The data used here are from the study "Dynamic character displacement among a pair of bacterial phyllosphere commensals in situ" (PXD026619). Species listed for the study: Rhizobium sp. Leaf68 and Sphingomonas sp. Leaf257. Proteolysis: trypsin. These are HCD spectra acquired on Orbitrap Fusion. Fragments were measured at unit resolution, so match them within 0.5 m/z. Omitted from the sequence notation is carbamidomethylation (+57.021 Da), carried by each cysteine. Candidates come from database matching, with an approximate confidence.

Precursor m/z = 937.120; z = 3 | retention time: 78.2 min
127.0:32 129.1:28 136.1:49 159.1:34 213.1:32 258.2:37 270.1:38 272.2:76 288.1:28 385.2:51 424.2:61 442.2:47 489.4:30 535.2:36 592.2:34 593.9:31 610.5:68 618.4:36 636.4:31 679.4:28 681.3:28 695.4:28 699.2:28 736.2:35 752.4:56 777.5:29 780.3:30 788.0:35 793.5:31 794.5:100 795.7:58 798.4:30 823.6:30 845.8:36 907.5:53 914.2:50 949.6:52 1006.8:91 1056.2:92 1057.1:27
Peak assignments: 489.4 y4; 636.4 y5; 794.5 y7; 907.5 y8; 610.5 y11^2+; 914.2 y17^2+; 949.6 y18^2+; 1006.8 y19^2+; 1056.2 y20^2+; 270.1 b3; 442.2 b5; 699.2 b7; 798.4 b8; 752.4 b15^2+; 129.1 y1-H2O; 777.5 y7-NH3; 424.2 b5-H2O; 681.3 b7-H2O; 127.0 a2; 136.1 immonium Y; 159.1 immonium W; 795.7 y7 M+1
Call: GPN(+0.98)GDAWVNAGGKDYSPSQISAFTLQK
Certainty: 85%
Theoretical neutral mass: 2808.3355 Da
Explained intensity: 63%
Bond coverage: 12 of 26
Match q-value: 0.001
Protein match: Chaperone protein DnaK (dnaK, A0A7Y7QSV5)
Protein positions: 96-122
Residues whose order the peaks leave open: G1-N3, G4-D5, A6-W7, G11-Y15, P17-Q19, S21-A22, T24-K27